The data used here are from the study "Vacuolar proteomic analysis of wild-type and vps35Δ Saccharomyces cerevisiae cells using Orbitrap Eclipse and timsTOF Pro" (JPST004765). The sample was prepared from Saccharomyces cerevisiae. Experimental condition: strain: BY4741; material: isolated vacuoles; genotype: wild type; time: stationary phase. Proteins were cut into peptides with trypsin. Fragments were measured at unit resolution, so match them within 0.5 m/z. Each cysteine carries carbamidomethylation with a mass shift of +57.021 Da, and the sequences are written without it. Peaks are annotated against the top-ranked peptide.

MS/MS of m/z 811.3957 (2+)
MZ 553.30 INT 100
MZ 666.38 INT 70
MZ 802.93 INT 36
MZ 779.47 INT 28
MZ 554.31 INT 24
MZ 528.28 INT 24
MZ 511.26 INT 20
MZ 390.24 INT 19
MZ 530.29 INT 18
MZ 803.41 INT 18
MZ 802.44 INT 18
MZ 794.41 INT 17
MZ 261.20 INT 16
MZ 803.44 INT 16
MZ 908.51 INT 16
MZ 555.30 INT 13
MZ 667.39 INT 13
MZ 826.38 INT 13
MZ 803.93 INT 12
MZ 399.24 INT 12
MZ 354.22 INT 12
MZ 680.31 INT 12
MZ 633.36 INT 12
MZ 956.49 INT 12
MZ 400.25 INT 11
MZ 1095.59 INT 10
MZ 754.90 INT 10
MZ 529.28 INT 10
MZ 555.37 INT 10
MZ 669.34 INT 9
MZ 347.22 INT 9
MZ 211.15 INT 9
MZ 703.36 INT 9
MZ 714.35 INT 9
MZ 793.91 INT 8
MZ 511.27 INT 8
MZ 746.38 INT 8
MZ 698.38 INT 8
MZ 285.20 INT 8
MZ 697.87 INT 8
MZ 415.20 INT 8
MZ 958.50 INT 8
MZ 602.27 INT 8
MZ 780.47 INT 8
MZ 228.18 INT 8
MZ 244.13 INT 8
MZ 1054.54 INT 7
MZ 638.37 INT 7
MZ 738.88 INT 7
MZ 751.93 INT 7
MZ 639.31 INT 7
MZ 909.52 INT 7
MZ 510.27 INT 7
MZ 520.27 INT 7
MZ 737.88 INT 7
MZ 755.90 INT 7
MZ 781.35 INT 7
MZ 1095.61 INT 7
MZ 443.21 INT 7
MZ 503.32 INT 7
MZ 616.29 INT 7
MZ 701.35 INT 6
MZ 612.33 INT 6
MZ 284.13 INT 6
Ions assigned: 261.20 -> y2 +NK | 390.24 -> y3 +E | 553.30 -> y4 +Y | 666.38 -> y5 +L | 779.47 -> y6 +L | 908.51 -> y7 +E | 612.33 -> y9(2+) +EW | 669.34 -> y10(2+) +N | 697.87 -> y11(2+) +G | 754.90 -> y12(2+) +N | 228.18 -> b2 +LN | 285.20 -> b3 +G | 399.24 -> b4 +N | 528.28 -> b5 +E | 714.35 -> b6 +W | 956.49 -> b8 +EL | 244.13 -> y2-17 | 211.15 -> b2-17 | 510.27 -> b5-18 | 511.26 -> b5-17 | 826.38 -> b7-17 | 802.44 -> precursor-18(2+) | 529.28 -> b5+i | 554.31 -> y4+i | 667.39 -> y5+i | 780.47 -> y6+i | 909.52 -> y7+i
Possible sequences:
1. LNGNEWELLYENK (prob. 0.99)
PTMs: none
Monoisotopic mass: 1620.7784 Da
Precursor error: -0.9 ppm
Intensity explained: 57%
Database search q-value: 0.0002
Organism: Saccharomyces cerevisiae
Stretches of unproven order: N12-K13